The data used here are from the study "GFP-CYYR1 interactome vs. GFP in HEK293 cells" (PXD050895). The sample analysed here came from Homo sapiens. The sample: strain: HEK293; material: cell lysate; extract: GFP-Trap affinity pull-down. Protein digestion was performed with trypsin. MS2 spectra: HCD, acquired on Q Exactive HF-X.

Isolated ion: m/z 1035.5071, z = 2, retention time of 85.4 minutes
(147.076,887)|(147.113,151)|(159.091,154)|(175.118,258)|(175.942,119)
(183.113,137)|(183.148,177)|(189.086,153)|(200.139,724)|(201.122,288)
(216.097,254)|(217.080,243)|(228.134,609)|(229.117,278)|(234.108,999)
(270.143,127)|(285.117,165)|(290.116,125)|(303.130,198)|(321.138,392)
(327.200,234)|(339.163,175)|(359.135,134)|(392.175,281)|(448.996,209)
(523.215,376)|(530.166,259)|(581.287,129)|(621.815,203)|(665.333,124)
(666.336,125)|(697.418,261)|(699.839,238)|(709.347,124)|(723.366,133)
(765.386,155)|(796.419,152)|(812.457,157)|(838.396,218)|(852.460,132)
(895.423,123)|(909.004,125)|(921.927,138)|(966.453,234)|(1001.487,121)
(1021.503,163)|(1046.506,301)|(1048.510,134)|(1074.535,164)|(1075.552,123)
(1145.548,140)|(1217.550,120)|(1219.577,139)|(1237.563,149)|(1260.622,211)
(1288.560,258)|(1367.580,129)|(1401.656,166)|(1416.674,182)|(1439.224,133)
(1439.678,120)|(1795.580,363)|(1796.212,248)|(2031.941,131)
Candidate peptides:
1. NIVEKIDFDSVSSIMASSQ: 0.99
Modified residues: none
Chemical formula: C88H144N22O33S
Calculated mass: 2068.9987 Da
Bonds covered: 12 of 18
Protein match: Eukaryotic translation initiation factor 3 subunit K (EIF3K, Q9UBQ5)
Protein positions: 200-218
Species: Homo sapiens
Fragment annotation:
* 147.076 = y1
* 183.113 = int. SI-H2O
* 200.139 = a2
* 201.122 = int. SI
* 216.097 = y2-H2O
* 217.080 = y2-NH3
* 228.134 = b2
* 229.117 = int. VE
* 234.108 = y2
* 290.116 = int. MAS
* 303.130 = y3-H2O
* 321.138 = y3
* 327.200 = b3
* 392.175 = y4
* 523.215 = y5
* 581.287 = b10^2
* 621.815 = b11-H2O^2
* 665.333 = b12-H2O^2
* 697.418 = b6
* 709.347 = b13-NH3^2
* 765.386 = b14-H2O^2
* 812.457 = b7
* 921.927 = y17^2
* 1074.535 = b9
* 1260.622 = b11
* 1416.674 = b13-H2O